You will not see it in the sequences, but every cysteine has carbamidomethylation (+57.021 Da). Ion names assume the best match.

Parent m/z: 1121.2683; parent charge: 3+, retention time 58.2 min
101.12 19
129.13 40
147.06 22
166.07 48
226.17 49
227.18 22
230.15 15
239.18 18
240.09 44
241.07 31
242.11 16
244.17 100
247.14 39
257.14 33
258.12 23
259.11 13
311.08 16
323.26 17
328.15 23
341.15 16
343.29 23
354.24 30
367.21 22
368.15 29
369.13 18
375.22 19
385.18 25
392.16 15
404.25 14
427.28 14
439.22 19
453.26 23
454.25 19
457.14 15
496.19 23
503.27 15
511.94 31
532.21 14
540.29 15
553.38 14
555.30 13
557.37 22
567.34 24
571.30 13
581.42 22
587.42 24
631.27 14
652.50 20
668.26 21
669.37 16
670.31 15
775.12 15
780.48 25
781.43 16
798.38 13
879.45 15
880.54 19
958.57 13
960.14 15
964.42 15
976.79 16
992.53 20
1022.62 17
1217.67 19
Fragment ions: 147.06 y1+, 244.17 y2+, 343.29 y3+, 557.37 y5+, 960.14 y17++, 247.14 b2+, 375.22 b3+, 503.27 b4+, 631.27 b5+, 958.57 b8+, 129.13 y1-H2O+, 226.17 y2-H2O+
Rank 1: VM[+15.9949]QQQQQATQQQLPQKVQAQVIQETIVPK 90%
Calculated mass: 3360.7824 Da; Intensity explained: 26%; Bond coverage: 10 of 28; Precursor neutral mass: 3360.783 Da; Order taken from the database: V1-M2, Q6-A8, T9-Q12, L13-E24, T25-I26

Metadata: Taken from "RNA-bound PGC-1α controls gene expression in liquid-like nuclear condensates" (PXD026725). In terms of species, the sample is from Mus musculus. Proteins were digested with trypsin. The fragment scans are low resolution (about ±0.5 m/z).